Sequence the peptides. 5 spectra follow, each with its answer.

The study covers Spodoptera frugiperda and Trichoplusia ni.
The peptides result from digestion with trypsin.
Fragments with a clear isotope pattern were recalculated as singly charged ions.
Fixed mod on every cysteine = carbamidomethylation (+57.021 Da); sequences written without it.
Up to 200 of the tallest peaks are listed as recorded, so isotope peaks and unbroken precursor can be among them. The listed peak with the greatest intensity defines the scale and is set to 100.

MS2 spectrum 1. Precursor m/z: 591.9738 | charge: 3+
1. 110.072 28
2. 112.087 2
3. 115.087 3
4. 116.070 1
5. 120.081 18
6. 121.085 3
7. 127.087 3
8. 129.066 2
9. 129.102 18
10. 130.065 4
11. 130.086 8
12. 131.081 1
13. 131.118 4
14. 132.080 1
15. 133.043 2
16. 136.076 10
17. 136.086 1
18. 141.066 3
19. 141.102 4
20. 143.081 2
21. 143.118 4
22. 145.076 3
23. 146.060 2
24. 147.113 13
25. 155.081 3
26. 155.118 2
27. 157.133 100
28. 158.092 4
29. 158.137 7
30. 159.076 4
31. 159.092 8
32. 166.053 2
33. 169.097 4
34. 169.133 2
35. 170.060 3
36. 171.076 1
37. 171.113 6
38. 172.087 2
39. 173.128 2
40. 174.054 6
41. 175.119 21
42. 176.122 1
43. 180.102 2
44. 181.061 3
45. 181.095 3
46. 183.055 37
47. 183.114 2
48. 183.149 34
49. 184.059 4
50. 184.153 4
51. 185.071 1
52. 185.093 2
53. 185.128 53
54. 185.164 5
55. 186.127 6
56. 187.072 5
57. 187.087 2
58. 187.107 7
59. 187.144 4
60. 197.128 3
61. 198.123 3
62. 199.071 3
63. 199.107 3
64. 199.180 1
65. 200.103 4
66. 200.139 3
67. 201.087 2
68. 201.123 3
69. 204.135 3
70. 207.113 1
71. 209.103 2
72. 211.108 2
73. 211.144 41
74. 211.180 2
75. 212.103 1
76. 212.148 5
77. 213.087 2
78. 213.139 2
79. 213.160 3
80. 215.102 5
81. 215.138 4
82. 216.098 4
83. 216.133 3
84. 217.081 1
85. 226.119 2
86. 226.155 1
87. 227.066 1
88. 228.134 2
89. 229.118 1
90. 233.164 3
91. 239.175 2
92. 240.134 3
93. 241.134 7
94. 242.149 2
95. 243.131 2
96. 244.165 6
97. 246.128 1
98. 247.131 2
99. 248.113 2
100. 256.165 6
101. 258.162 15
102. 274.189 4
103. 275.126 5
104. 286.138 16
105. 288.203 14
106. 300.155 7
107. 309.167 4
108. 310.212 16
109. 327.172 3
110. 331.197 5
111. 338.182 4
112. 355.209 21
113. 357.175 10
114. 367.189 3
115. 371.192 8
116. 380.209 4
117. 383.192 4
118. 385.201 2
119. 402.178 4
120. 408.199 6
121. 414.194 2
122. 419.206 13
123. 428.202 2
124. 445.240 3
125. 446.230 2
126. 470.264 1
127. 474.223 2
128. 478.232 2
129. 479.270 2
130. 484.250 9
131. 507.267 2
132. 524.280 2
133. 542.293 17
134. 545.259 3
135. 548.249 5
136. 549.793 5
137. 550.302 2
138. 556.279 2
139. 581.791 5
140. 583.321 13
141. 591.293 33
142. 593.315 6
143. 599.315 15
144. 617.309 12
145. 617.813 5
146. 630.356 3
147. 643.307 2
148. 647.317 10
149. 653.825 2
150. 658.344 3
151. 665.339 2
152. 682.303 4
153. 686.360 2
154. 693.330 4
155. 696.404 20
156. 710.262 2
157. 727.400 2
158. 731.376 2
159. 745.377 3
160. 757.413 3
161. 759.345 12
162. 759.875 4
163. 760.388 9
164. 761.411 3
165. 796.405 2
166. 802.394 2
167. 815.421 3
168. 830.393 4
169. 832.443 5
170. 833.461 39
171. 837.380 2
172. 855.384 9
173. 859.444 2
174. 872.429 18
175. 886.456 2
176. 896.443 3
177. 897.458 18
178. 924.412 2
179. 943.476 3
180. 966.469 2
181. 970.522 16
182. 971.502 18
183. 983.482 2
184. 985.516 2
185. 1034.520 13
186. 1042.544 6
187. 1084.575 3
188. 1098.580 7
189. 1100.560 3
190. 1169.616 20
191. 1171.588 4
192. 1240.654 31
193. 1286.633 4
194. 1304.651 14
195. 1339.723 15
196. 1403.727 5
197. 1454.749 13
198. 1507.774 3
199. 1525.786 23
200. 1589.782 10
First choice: ALADVAAGAHHLVEPM(ox)R - near certain, 99%
PTMs: oxidation on M16 | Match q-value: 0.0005
Annotation: y1+ (175.119), y3+ (419.206), y4+ (548.249), y5+ (647.317), y7+ (897.458), y8+ (1034.520), y10++ (581.791), y11++ (617.309), y12+ (1304.651), y13+ (1403.727), y14++ (759.875), y15+ (1589.782), b2+ (185.128), b3+ (256.165), b4+ (371.192), b5+ (470.264), y1-NH3+ (158.092), y3-CH4SO+ (355.209), y3-NH3+ (402.178), y4-CH4SO+ (484.250), y5-CH4SO+ (583.321), y6-CH4SO+ (696.404), y7-CH4SO+ (833.461), y8-CH4SO+ (970.522), y10-CH4SO+ (1098.580), y10-CH4SO++ (549.793), y11-CH4SO+ (1169.616), y12-CH4SO+ (1240.654), y12-H2O+ (1286.633), y13-CH4SO+ (1339.723), y14-CH4SO+ (1454.749), y15-CH4SO+ (1525.786), b10-H2O+ (859.444), a2+ (157.133), internal-AAG (200.103), internal-VAA (242.149), internal-ADV (286.138), internal-LAD (300.155), internal-ADVA (357.175), immonium H (110.072), immonium R-NH3 (112.087), a2+ M+1 (158.137), y1+ M+1 (176.122), y11++ M+1 (617.813)

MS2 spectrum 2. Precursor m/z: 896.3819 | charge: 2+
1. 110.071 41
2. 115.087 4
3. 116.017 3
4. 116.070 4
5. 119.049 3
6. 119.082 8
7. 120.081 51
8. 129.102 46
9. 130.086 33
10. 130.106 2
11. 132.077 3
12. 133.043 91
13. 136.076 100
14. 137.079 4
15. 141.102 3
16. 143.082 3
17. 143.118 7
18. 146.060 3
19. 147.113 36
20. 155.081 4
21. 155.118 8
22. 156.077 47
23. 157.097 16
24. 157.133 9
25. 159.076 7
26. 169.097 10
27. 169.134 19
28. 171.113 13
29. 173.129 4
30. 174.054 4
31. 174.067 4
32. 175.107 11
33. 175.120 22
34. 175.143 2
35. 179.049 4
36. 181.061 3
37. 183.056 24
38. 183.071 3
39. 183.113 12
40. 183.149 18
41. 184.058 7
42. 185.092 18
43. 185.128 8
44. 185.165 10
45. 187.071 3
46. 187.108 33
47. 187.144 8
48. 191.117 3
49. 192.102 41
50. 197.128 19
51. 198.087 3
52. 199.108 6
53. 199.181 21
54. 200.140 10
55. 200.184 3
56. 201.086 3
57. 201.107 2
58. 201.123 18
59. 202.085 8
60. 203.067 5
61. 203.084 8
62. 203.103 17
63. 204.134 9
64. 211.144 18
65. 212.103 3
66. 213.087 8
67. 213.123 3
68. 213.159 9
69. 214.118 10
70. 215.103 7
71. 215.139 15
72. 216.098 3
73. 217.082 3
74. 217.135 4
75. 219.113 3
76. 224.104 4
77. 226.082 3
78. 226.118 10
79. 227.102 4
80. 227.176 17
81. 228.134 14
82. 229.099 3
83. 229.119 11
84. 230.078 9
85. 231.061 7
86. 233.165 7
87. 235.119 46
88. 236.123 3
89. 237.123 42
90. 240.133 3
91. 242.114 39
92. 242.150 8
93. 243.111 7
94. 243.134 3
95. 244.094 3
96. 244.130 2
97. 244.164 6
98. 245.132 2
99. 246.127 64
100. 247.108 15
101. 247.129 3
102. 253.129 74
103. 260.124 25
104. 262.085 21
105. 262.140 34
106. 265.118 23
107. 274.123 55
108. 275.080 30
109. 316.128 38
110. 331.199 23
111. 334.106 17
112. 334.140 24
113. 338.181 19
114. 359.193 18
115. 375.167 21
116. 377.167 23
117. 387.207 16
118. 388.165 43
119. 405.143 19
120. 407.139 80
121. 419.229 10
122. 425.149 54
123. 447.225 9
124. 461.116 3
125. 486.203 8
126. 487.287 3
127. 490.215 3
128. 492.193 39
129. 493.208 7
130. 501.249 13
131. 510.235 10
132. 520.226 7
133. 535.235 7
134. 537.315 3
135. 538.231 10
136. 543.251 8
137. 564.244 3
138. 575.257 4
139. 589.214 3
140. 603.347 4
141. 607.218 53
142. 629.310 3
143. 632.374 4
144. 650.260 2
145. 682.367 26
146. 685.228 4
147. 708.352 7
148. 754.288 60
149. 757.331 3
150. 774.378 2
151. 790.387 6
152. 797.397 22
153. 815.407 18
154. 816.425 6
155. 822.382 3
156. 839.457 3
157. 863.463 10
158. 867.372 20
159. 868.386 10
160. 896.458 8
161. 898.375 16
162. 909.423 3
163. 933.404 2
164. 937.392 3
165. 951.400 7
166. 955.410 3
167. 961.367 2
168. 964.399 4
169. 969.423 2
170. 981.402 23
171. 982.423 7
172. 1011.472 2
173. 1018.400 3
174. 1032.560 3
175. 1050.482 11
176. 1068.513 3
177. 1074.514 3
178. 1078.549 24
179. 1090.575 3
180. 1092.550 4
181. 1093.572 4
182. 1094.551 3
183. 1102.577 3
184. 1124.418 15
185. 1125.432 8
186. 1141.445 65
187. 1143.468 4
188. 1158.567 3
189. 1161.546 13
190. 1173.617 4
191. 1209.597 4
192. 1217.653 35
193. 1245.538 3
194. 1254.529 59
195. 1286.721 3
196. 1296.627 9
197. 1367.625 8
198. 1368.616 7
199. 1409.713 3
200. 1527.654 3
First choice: YTCLICNLFDDDDK - near certain, 99%
PTMs: only the fixed ones | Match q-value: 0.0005
Annotation: y1+ (147.113), y2+ (262.140), y3+ (377.167), y4+ (492.193), y5+ (607.218), y6+ (754.288), y7+ (867.372), y9+ (1141.445), y10+ (1254.529), y12+ (1527.654), b2+ (265.118), b3+ (425.149), b4+ (538.231), y1-H2O+ (129.102), y1-NH3+ (130.086), y2-H2O+ (244.130), y5-H2O+ (589.214), y9-NH3+ (1124.418), b2-H2O+ (247.108), b3-H2O+ (407.139), b4-H2O+ (520.226), a2+ (237.123), a4+ (510.235), internal-TCL (375.167), internal-CLI (387.207), internal-ICN (388.165), internal-DDDD (461.116), internal-LICN (501.249), internal-CNLF (535.235), immonium F (120.081), immonium C(cam) (133.043), immonium Y (136.076), y1-H2O+ M+1 (130.106), immonium Y M+1 (137.079)

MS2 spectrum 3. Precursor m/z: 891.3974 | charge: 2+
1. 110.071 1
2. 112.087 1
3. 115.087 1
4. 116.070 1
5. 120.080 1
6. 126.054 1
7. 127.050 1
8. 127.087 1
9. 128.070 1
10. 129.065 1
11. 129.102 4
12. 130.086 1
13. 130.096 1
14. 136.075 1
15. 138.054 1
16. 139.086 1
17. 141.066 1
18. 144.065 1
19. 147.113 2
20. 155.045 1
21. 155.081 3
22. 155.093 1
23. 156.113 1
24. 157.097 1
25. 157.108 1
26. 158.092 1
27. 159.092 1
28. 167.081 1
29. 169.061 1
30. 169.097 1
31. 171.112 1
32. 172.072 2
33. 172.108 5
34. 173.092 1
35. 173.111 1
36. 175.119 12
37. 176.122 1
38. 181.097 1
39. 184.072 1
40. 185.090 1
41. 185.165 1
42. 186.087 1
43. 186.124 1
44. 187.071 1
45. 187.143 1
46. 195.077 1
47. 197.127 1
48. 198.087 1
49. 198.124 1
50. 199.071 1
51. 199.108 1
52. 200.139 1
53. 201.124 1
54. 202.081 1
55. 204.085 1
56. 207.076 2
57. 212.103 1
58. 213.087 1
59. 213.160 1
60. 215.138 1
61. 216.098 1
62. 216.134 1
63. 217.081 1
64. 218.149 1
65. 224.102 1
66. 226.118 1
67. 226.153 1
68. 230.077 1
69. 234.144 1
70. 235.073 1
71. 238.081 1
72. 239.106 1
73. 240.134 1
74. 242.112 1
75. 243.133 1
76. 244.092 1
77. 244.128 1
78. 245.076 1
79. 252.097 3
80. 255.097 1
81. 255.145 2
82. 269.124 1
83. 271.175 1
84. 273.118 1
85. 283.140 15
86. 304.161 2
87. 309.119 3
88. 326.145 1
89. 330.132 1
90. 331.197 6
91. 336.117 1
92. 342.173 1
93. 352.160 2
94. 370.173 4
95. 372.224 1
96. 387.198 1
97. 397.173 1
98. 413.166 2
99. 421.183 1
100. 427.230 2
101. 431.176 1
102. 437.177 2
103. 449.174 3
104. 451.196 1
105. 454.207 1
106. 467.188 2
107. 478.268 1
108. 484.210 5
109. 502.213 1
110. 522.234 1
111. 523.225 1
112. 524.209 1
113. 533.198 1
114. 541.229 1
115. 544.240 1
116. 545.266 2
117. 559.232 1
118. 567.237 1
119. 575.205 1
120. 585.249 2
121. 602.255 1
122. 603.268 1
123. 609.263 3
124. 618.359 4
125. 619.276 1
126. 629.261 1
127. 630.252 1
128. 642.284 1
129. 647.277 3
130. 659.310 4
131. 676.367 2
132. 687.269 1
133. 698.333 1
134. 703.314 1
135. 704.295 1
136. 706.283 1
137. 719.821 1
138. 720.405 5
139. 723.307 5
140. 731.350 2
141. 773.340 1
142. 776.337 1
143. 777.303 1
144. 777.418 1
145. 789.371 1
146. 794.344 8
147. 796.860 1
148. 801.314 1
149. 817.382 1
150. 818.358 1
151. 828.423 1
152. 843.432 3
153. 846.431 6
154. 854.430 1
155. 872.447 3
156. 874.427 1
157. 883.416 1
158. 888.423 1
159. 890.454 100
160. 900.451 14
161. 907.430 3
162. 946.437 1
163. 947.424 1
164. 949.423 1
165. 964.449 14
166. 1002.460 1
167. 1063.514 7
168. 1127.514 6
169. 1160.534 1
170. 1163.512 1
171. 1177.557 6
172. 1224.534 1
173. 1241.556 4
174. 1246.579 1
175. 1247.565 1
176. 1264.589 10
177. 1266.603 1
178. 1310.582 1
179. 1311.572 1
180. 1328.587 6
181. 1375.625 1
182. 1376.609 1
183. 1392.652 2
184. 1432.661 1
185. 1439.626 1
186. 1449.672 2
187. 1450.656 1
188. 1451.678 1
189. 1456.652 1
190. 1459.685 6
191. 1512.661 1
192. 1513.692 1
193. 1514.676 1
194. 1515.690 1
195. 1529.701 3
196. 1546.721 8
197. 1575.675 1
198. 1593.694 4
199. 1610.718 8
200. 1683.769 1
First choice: GNPGQSNYGLANSAM(ox)ER - near certain, 99%
PTMs: oxidation on M15 | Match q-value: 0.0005
Annotation: y1+ (175.119), y2+ (304.161), y3+ (451.196), y4+ (522.234), y5+ (609.263), y6+ (723.307), y7+ (794.344), y8+ (907.430), y9+ (964.449), y10+ (1127.514), y11+ (1241.556), y12+ (1328.587), y13+ (1456.652), y15+ (1610.718), b2+ (172.072), b3+ (269.124), b4+ (326.145), b5+ (454.207), y1-H2O+ (157.108), y1-NH3+ (158.092), y3-CH4SO+ (387.198), y5-CH4SO+ (545.266), y6-CH4SO+ (659.310), y6-NH3+ (706.283), y7-H2O+ (776.337), y8-CH4SO+ (843.432), y9-CH4SO+ (900.451), y9-H2O+ (946.437), y9-NH3+ (947.424), y10-CH4SO+ (1063.514), y11-CH4SO+ (1177.557), y11-NH3+ (1224.534), y12-CH4SO+ (1264.589), y12-H2O+ (1310.582), y12-NH3+ (1311.572), y13-CH4SO+ (1392.652), y13-NH3+ (1439.626), y13-H2O++ (719.821), y14-CH4SO+ (1449.672), y15-CH4SO+ (1546.721), y15-NH3+ (1593.694), y15-H2O++ (796.860), b2-NH3+ (155.045), b3-NH3+ (252.097), b4-NH3+ (309.119), b5-NH3+ (437.177), b6-H2O+ (523.225), b6-NH3+ (524.209), b8-NH3+ (801.314), internal-GQS (273.118), internal-PGQ (283.140), internal-PGQS (370.173), internal-PGQSNY (647.277), immonium R-NH3 (112.087), immonium Y (136.075), y1+ M+1 (176.122)

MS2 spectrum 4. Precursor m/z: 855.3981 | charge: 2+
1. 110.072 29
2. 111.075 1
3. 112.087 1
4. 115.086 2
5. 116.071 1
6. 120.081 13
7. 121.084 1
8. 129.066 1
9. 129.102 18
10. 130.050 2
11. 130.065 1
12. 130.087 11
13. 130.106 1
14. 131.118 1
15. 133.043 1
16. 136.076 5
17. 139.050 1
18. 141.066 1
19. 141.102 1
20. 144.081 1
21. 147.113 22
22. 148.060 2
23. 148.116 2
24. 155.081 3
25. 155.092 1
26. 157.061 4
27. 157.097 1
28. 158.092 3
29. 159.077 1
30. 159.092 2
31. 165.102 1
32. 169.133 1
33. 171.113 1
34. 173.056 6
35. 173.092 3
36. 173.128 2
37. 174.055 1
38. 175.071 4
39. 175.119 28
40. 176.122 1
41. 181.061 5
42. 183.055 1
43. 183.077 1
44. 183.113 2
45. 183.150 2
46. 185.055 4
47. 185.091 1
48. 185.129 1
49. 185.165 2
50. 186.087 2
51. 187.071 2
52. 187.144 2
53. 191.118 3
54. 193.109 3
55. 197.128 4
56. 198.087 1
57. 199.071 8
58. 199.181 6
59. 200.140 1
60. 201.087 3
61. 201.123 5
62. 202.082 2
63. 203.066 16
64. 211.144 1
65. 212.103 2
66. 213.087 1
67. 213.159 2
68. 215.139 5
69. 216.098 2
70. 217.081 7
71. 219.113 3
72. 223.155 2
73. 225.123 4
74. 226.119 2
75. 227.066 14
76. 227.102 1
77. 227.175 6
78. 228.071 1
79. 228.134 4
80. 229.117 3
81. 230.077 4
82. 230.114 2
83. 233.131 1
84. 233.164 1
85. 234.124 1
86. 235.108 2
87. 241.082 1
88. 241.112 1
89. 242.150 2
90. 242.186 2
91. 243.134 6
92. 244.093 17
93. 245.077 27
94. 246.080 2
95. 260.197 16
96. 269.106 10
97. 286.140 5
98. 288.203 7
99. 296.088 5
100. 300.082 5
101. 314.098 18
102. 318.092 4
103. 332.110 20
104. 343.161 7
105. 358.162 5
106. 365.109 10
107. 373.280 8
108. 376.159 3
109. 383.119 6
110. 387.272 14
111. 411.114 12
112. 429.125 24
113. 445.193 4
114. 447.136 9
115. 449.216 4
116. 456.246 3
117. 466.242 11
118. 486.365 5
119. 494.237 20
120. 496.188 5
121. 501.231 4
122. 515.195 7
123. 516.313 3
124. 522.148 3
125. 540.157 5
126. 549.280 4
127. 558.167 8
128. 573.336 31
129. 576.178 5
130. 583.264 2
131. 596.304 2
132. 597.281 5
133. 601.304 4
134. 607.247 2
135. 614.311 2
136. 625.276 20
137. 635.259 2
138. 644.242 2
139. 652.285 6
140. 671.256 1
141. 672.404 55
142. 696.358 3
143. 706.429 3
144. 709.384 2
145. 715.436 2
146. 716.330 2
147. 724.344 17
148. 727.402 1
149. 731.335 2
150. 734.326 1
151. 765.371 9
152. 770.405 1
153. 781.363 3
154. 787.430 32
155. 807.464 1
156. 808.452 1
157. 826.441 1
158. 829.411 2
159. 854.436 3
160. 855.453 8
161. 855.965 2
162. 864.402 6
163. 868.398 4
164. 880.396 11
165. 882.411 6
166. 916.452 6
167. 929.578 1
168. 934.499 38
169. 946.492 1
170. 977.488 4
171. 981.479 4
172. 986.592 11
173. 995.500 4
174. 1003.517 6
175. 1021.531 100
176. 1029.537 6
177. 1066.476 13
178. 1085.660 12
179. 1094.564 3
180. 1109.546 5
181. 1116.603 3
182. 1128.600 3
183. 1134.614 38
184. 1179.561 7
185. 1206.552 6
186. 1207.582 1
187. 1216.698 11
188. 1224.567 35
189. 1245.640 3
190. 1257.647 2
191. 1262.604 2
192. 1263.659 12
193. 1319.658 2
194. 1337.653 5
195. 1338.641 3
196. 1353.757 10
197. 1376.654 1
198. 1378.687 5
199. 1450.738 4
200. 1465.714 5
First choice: EDSDELSFDVGEVIR - near certain, 99%
PTMs: none | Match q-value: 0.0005
Annotation: y1+ (175.119), y2+ (288.203), y3+ (387.272), y4+ (516.313), y5+ (573.336), y6+ (672.404), y7+ (787.430), y8+ (934.499), y9+ (1021.531), y10+ (1134.614), y11+ (1263.659), y12+ (1378.687), y13+ (1465.714), b2+ (245.077), b3+ (332.110), b4+ (447.136), b5+ (576.178), y1-NH3+ (158.092), y7-NH3+ (770.405), y9-H2O+ (1003.517), y10-H2O+ (1116.603), y11-H2O+ (1245.640), b2-H2O+ (227.066), b3-H2O+ (314.098), b4-H2O+ (429.125), b5-H2O+ (558.167), b6-H2O+ (671.256), a2+ (217.081), internal-VG-CO (129.102), internal-VG (157.097), internal-GE-CO (159.077), internal-LS-CO (173.128), internal-DS-CO (175.071), internal-LS-H2O (183.113), internal-DS-H2O (185.055), internal-VI-CO (185.165), internal-GE (187.071), internal-LS (201.123), internal-DS (203.066), internal-VI (213.159), internal-EL-CO (215.139), internal-EL-H2O (225.123), internal-EV (229.117), internal-SF (235.108), internal-EL (243.134), internal-VGE (286.140), internal-DSD-H2O (300.082), internal-DSD (318.092), internal-DEL (358.162), internal-SDEL (445.193), immonium R-NH3 (112.087), immonium F (120.081), immonium F M+1 (121.084), y1+ M+1 (176.122), b2-H2O+ M+1 (228.071), b2+ M+1 (246.080)

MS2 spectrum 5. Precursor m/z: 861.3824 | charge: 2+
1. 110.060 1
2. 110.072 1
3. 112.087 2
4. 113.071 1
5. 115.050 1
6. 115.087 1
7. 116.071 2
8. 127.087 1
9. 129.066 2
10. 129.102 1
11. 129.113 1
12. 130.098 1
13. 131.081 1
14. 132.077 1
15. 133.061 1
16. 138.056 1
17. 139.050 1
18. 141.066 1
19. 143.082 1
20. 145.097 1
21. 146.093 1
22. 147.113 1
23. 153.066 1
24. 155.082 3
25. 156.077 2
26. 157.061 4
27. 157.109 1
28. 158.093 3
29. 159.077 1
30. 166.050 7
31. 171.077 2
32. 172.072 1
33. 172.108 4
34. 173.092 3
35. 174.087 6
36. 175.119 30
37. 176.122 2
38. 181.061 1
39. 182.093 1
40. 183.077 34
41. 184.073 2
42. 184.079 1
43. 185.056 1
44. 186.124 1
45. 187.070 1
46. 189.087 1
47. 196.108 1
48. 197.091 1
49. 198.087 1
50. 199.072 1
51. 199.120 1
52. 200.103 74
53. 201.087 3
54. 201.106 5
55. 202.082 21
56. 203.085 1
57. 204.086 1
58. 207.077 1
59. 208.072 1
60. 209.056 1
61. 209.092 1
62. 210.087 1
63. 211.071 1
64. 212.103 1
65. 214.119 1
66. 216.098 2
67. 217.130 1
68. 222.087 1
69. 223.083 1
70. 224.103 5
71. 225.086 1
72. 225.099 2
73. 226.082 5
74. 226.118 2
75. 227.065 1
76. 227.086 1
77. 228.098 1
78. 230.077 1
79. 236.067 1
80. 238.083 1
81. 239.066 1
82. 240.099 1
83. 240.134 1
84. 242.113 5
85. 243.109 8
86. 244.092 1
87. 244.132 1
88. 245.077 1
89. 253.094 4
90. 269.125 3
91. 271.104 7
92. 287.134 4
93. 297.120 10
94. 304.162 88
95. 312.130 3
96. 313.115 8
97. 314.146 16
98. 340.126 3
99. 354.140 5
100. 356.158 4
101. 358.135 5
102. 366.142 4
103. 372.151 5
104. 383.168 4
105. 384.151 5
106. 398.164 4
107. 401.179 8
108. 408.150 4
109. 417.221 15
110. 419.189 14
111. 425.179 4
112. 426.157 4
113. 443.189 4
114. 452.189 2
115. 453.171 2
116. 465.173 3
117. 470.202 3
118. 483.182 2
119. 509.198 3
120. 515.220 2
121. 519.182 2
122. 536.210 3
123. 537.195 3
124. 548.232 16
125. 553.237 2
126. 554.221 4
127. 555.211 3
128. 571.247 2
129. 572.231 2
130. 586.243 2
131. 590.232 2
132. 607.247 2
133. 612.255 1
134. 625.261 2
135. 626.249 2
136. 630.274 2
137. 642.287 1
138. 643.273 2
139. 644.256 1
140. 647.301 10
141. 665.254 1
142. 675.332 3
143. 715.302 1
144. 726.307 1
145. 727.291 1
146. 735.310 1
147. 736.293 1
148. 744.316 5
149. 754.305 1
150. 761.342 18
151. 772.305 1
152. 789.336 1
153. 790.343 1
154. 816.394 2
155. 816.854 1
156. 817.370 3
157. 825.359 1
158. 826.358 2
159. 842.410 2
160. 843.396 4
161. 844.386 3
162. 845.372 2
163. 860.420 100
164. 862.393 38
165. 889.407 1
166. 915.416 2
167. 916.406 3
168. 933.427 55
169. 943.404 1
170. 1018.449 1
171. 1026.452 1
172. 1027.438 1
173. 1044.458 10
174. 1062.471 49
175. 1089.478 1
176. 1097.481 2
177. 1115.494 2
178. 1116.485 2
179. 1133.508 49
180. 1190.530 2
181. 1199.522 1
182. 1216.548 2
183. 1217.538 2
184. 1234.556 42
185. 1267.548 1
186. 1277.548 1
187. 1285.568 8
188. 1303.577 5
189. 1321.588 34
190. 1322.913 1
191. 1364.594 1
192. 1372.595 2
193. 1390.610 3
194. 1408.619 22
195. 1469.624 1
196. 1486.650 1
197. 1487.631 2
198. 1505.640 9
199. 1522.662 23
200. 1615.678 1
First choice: AQNSSTAEATNVEDER - near certain, 99%
PTMs: none | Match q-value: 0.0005
Annotation: y1+ (175.119), y2+ (304.162), y3+ (419.189), y4+ (548.232), y5+ (647.301), y6+ (761.342), y8+ (933.427), y9+ (1062.471), y10+ (1133.508), y11+ (1234.556), y12+ (1321.588), y13+ (1408.619), y14+ (1522.662), b2+ (200.103), b3+ (314.146), b4+ (401.179), b8+ (789.336), b13+ (1303.577), y1-H2O+ (157.109), y1-NH3+ (158.093), y2-NH3+ (287.134), y5-NH3+ (630.274), y6-NH3+ (744.316), y7-H2O+ (844.386), y7-NH3+ (845.372), y8-H2O+ (915.416), y8-NH3+ (916.406), y9-H2O+ (1044.458), y10-H2O+ (1115.494), y10-NH3+ (1116.485), y11-H2O+ (1216.548), y11-NH3+ (1217.538), y13-H2O+ (1390.610), y14-NH3+ (1505.640), y15-H2O++ (816.854), b2-H2O+ (182.093), b2-NH3+ (183.077), b3-NH3+ (297.120), b4-H2O+ (383.168), b4-NH3+ (384.151), b5-H2O+ (470.202), b6-H2O+ (571.247), b6-NH3+ (572.231), b7-H2O+ (642.287), b7-NH3+ (643.273), b8-NH3+ (772.305), b10-H2O+ (943.404), b13-H2O+ (1285.568), a2+ (172.108), internal-TA-CO (145.097), internal-TA-H2O (155.082), internal-ST-H2O (171.077), internal-TA (173.092), internal-NS-CO (174.087), internal-NS-H2O (184.073), internal-NV-CO (186.124), internal-ST (189.087), internal-TN-H2O (198.087), internal-AE (201.087), internal-NS (202.082), internal-NV (214.119), internal-TN (216.098), internal-ED-H2O (227.065), internal-QN (243.109), internal-ED (245.077), immonium R-NH3 (112.087), immonium R (129.113), y1+ M+1 (176.122), b2-NH3+ M+1 (184.079), b2+ M+1 (201.106), internal-NS M+1 (203.085), internal-NS M+2 (204.086)